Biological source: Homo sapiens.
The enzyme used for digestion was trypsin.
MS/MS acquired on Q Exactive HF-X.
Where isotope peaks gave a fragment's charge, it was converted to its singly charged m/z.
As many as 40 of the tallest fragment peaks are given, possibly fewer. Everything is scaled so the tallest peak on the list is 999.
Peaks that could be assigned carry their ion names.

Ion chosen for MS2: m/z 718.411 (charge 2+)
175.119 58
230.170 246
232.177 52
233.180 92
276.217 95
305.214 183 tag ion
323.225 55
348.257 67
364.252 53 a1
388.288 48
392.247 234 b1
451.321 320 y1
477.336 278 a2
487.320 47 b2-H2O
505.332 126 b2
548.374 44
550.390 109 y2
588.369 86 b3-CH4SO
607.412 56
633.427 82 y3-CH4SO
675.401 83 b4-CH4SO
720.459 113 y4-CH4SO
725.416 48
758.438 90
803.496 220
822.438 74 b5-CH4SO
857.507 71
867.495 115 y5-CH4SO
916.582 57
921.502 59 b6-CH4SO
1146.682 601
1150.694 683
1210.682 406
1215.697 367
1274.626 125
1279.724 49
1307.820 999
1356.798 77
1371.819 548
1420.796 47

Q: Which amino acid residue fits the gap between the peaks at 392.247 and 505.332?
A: The distance between the peaks is 113.085, which fits the residue mass of leucine or isoleucine (L/I), 113.084.

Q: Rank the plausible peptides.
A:
#1 (tmtpro)-SIM(ox)SM(ox)VK(tmtpro) (99%)